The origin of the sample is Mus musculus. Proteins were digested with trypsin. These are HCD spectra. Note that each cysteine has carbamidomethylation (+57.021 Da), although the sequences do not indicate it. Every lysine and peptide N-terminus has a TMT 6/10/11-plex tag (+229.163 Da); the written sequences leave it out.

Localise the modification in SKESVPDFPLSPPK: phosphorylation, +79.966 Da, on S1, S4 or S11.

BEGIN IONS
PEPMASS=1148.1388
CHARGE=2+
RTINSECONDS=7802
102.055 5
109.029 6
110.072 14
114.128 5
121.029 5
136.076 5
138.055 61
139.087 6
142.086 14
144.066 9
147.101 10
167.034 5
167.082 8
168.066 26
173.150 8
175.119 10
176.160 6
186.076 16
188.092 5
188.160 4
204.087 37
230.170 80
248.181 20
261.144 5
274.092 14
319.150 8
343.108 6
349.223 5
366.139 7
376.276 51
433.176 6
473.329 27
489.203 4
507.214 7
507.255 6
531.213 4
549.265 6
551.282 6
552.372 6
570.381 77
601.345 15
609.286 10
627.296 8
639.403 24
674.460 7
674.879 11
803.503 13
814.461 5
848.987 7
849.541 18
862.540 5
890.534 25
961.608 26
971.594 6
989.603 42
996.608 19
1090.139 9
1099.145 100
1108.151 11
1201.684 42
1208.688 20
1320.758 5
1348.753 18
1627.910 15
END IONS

S11 fits b4+ at 890.534, b5+ at 989.603 and b7+ at 1201.684; the alternative, S4, fails to. A modification at S11 accounts for b4+ at 890.534, b5+ at 989.603 and b7+ at 1201.684, whereas one at S1 does not. Modification site S11, peptide SKESVPDFPLS[+79.9663]PPK.

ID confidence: secure, 99%
Peaks accounted for: E immonium = 102.055; intact tag = 230.170; y1+ = 376.276; y2+ = 473.329; y3-H2O+ = 552.372; y3+ = 570.381; b7++ = 601.345; y4-H3PO4+ = 639.403; b2+ = 674.460; b8++ = 674.879; b3+ = 803.503; b11-H3PO4++ = 814.461; y6-H3PO4+ = 849.541; a4+ = 862.540; b4+ = 890.534; a5+ = 961.608; b5-H2O+ = 971.594; b5+ = 989.603; y7-H3PO4+ = 996.608; p-H3PO4++ = 1099.145; b7+ = 1201.684; y9-H3PO4+ = 1208.688; a8+ = 1320.758; b8+ = 1348.753; b11-H3PO4+ = 1627.910